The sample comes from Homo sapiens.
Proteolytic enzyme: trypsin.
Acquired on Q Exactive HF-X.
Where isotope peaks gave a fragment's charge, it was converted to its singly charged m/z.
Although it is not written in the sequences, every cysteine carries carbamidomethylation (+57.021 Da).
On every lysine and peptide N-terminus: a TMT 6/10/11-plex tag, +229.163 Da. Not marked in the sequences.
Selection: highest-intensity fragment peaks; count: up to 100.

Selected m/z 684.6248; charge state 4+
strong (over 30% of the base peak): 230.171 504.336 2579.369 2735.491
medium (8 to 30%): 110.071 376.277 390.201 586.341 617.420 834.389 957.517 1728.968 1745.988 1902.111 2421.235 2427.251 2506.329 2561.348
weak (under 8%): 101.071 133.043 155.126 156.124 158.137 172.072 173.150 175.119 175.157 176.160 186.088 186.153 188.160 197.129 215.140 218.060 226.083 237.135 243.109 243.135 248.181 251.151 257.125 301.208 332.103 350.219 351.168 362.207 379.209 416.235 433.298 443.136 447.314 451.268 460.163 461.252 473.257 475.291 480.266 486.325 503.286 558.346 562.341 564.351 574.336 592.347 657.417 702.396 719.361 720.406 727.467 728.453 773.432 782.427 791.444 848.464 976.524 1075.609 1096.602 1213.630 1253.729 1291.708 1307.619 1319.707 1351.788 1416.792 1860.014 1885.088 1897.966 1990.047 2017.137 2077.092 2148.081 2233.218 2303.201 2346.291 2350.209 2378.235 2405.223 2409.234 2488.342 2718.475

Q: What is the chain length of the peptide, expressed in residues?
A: 16 residues in total.

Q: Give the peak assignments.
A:
ion	m/z
immonium Q	101.071
immonium C(cam)	133.043
whole tag	230.171
a1	362.207
y1	376.277
b1	390.201
y2	433.298
a2	475.291
b2	503.286
y3	562.341
b4	719.361
y5	782.427
b5	834.389
y8	1253.729
a7	1291.708
b7	1319.707
y9	1416.792
y11-NH3	1885.088
y11	1902.111
y12	2017.137
y14	2233.218
b14	2303.201
y15	2346.291
prec	2735.491

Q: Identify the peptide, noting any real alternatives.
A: CISEDQKYGGKGYEGK
Conf.: confident

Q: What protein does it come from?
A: Cell growth-regulating nucleolar protein (LYAR, Q9NX58), residues 51 to 66.